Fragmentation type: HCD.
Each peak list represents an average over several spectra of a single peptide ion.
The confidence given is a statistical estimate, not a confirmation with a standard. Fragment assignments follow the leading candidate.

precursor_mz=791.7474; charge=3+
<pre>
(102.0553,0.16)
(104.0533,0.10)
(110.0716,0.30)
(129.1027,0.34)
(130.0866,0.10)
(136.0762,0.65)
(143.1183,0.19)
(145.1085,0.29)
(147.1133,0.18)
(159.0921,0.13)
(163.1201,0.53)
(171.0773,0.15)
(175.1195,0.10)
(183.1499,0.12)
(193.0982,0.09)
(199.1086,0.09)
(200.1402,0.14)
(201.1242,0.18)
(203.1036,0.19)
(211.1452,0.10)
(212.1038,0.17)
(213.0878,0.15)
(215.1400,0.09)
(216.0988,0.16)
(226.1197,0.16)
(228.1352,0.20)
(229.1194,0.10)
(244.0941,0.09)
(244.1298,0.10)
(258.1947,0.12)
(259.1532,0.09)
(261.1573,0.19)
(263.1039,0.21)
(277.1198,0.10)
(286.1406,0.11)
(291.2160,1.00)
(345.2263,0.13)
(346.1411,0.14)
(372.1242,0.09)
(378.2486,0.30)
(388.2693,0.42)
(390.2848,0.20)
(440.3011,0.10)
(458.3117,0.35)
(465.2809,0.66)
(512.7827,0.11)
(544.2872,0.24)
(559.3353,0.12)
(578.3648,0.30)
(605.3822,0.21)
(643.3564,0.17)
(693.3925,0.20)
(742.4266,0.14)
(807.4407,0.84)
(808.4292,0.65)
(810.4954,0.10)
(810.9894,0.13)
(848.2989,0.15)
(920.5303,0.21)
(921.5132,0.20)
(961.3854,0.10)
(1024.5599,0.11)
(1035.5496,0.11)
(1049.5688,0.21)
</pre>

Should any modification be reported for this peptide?
Yes. Modification entry: an iTRAQ 4-plex tag on the N-terminus and an iTRAQ 4-plex tag on K19.

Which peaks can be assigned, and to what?
291.2160  y1
807.4407  b6
465.2809  y3
458.3117  b3
578.3648  y4
378.2486  y2
145.1085  tag ion
1049.5688  b8
605.3822  b4
920.5303  b7
921.5132  y7
228.1352  internal NI
693.3925  y5
261.1573  internal IF
201.1242  internal SI
102.0553  imm E
216.0988  internal TN
200.1402  internal NI-CO
345.2263  b2
258.1947  b1
1035.5496  y8
229.1194  internal DL
440.3011  b3-H2O

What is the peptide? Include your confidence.
  (+144.10)-ISIFSDLETSTNIDDISSK(+144.10), probability 99%

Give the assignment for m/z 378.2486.
The peak at m/z 378.2486 comes from y2, that is, the last 2 residues (SK), charge 1+.

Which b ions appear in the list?
b1, b2, b3, b4, b6, b7 and b8.

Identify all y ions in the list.
y1, y2, y3, y4, y5, y7 and y8.